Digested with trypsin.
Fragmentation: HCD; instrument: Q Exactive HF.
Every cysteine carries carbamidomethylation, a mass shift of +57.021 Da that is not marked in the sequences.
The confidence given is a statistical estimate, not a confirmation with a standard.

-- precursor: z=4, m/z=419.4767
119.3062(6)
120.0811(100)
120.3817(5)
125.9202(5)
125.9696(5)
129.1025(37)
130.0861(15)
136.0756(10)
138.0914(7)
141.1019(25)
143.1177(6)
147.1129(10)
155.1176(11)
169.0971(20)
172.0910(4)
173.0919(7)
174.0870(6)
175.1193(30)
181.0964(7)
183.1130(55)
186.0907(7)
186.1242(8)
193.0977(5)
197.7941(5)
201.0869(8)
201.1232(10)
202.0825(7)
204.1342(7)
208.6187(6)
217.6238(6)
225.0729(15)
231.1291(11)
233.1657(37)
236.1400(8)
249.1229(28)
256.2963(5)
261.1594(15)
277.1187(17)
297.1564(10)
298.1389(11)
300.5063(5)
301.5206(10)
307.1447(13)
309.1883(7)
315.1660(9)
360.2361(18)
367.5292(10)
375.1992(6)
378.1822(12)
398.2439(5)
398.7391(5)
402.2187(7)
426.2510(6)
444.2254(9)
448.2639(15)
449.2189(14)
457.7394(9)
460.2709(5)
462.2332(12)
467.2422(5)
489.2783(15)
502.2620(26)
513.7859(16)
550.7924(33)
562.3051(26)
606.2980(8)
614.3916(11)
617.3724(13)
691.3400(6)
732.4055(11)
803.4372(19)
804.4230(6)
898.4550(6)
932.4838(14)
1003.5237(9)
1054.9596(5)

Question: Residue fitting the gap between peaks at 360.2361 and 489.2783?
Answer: Gap: 129.0422 | Match: glutamate (E) | Residue mass: 129.0426

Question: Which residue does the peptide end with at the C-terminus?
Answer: Arginine, symbol R.

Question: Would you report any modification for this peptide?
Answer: No, none.

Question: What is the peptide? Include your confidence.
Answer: FLNSLPAEADKEGKR
Estimated confidence: 99%

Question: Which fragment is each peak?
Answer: y1 at 175.12, y3 at 360.24, y4 at 489.28, y5 at 617.37, y5++ at 309.19, y6 at 732.41, y7 at 803.44, y7++ at 402.22, y8 at 932.48, y9 at 1003.52, y9++ at 502.26, y10++ at 550.79, y10+++ at 367.53, b2 at 261.16, b3 at 375.20, b4 at 462.23, y4-H2O++ at 236.14, y8-H2O++ at 457.74, b4-H2O at 444.23, a2 at 233.17, int. PA-CO at 141.10, int. PA at 169.10, int. AE-CO at 173.09, int. NS-CO at 174.09, int. SL-H2O at 183.11, int. GK at 186.12, int. AE at 201.09, int. SL at 201.12, int. NS at 202.08, int. LNS-H2O at 297.16, int. PAE at 298.14, int. LNS at 315.17, imm(F) at 120.08

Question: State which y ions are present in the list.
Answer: y1, y3, y4, y5, y6, y7, y8, y9 and y10.